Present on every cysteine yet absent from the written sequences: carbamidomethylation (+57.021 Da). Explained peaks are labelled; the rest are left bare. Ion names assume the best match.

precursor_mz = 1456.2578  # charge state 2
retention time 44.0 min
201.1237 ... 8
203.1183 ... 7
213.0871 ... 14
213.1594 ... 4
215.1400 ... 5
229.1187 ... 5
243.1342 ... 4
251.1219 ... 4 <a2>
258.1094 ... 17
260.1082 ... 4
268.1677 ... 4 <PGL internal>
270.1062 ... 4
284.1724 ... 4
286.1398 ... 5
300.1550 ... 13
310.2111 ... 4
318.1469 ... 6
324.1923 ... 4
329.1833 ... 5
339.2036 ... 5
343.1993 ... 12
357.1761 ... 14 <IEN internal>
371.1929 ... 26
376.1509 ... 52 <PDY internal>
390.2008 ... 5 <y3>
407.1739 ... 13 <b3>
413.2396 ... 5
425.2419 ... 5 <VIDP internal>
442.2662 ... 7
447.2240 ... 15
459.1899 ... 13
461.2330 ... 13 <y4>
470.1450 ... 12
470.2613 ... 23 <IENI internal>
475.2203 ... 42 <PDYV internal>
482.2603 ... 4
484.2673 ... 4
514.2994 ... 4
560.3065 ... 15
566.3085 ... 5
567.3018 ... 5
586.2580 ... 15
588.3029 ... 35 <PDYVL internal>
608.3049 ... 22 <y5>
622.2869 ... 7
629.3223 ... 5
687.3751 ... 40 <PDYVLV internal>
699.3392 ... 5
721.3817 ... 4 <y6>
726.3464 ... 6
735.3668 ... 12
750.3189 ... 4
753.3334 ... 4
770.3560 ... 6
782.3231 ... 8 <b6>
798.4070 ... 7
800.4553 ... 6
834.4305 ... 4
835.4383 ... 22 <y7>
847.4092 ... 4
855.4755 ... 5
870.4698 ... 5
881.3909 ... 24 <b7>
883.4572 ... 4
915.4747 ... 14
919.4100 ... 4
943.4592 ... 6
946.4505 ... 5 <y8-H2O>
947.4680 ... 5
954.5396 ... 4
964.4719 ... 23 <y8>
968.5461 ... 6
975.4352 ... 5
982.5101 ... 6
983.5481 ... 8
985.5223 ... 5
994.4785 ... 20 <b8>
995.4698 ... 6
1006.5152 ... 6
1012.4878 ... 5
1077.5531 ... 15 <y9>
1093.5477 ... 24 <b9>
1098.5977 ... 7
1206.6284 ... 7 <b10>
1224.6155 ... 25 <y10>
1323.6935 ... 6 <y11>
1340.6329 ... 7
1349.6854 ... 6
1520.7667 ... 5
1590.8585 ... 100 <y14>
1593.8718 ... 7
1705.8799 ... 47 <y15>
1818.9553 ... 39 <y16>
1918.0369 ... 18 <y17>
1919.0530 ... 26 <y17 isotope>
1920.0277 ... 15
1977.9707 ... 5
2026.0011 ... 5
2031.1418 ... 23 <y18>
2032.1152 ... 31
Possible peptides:
1. FMQPDYVLVIDPGLVFIENIFANEK: 99%
Calculated monoisotopic mass: 2910.4878 Da
Cleavages seen: 16 of 24
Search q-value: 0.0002
Order taken from the database: F1-Q3, P4-Y6, P12-L14, N23-K25

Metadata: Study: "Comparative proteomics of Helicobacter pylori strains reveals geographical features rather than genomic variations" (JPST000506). Experimental condition: organism: Helicobacter pylori. Protein cleavage by trypsin.